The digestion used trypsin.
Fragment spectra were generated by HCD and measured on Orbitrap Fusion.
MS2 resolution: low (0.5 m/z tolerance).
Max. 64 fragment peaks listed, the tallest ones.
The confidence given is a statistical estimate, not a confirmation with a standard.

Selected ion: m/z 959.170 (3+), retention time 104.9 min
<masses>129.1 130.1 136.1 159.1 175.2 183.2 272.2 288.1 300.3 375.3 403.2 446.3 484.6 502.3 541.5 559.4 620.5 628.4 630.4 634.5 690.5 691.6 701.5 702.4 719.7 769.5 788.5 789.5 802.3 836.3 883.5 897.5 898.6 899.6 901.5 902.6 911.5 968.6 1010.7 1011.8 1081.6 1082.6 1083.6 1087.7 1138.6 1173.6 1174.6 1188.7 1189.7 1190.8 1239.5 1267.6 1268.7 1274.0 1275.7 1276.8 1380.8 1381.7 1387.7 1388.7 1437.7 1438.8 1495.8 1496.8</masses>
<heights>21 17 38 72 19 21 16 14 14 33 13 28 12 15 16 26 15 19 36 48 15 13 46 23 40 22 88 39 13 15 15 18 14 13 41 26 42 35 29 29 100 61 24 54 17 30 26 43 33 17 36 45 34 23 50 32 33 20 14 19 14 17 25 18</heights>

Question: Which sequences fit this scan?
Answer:
  TGVSSSHLQALWIGYSTEGLSAALASLR: 99%

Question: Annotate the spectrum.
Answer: 1081.6 b11, 788.5 y8, 1082.6 b11 13C, 1087.7 y11, 1275.7 y13, 634.5 b12 2+, 701.5 y7, 1267.6 b12, 1188.7 y12, 901.5 y9, 719.7 b14 2+ or y14 2+, 789.5 y8 13C, 136.1 Y immonium, 630.4 y6, 968.6 b10, 1268.7 b12 13C, 375.3 y3, 1189.7 y12 13C, 1380.8 b13, 1276.8 y13 13C, 446.3 y4, 559.4 y5, 902.6 y9 13C, 1495.8 y15, 702.4 y7 13C, 769.5 b8, 1381.7 b13 13C, 175.2 y1, 897.5 b9, 1496.8 y15 13C, 1438.8 y14, 541.5 b11 2+ or y5-H2O, 883.5 y9-H2O, 1437.7 b14, 288.1 y2, 1387.7 y27 2+